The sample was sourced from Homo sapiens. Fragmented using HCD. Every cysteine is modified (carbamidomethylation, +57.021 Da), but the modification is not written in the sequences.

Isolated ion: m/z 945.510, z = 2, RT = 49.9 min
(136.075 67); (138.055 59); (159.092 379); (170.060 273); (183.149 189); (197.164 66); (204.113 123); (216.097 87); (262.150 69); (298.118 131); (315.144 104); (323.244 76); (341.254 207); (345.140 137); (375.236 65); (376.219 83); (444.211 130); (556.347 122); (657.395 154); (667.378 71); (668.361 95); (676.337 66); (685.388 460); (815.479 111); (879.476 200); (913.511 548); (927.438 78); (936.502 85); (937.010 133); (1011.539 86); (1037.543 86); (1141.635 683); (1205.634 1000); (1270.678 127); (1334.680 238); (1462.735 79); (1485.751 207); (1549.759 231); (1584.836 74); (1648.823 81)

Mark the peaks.
1205.634 → y11
1141.635 → y11-CH4SO
913.511 → precursor-CH4SO++
685.388 → b6
1334.680 → y12
1549.759 → y14
341.254 → b3
879.476 → y7
657.395 → a6
345.140 → internal-SQE
937.010 → precursor-H2O++ isotope
444.211 → internal-VSQE
1270.678 → y12-CH4SO
556.347 → b5
815.479 → y7-CH4SO
668.361 → b6-NH3
216.097 → internal-SQ
1037.543 → y9
1011.539 → b10
936.502 → precursor-H2O++
1648.823 → y15
1462.735 → y13
323.244 → b3-H2O
1584.836 → y15-CH4SO
667.378 → b6-H2O
262.150 → y2
375.236 → y3

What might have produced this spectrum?
1) KIVSQEPAGTPM(+15.99)FLLSR [99%]

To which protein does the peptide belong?
Desmoglein-3 (DSG3, P32926), residues 197 to 213.

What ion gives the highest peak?
The signal at m/z 1205.634 corresponds to y11, namely the last 11 residues (PAGTPMFLLSR), charge 1+.

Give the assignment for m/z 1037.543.
m/z 1037.543 is due to y9, that is, the last 9 residues (GTPMFLLSR), charge 1+.